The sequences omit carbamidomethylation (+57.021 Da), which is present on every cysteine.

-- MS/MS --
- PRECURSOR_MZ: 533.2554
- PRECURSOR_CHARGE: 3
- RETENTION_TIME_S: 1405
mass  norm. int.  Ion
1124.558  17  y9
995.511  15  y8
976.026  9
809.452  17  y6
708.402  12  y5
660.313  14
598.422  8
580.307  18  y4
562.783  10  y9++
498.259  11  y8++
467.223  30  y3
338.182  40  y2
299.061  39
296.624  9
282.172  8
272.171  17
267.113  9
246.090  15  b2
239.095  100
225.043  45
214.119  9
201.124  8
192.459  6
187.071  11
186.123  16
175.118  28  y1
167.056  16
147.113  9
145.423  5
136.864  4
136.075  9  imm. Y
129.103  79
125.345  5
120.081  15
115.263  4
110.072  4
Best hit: MNVEEGETKIEYR
Reliability: 0.99
Runners-up: none in contention
Molecular formula: C67H108N18O25S
Monoisotopic mass: 1596.7454 Da
Mass error: -0.6 ppm
Explained intensity: 33%
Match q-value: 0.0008
Protein: rRNA 2'-O-methyltransferase fibrillarin (FBRL, B5X300)
Protein positions: 123-135
Order not fixed by the main ion series: M1-N2, V3-E4, G6-E7

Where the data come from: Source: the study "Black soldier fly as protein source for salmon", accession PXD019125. Sample from Salmo salar. The study tested how diets with graded levels of black soldier fly larvae meal or paste, replacing part of the protein of a fishmeal and plant protein control diet, affect gut health, immune response and the skin mucus proteome of pre-smolt Atlantic salmon. Seven diets (two controls, three larvae meal levels, two larvae paste levels) were fed to triplicate tanks for seven weeks, and skin mucus from three fish per diet was analysed by label-free proteomics. Sample details: material: skin mucus; time: 7 weeks of feeding. The protease used was trypsin. Fragmentation: HCD; instrument: Q Exactive.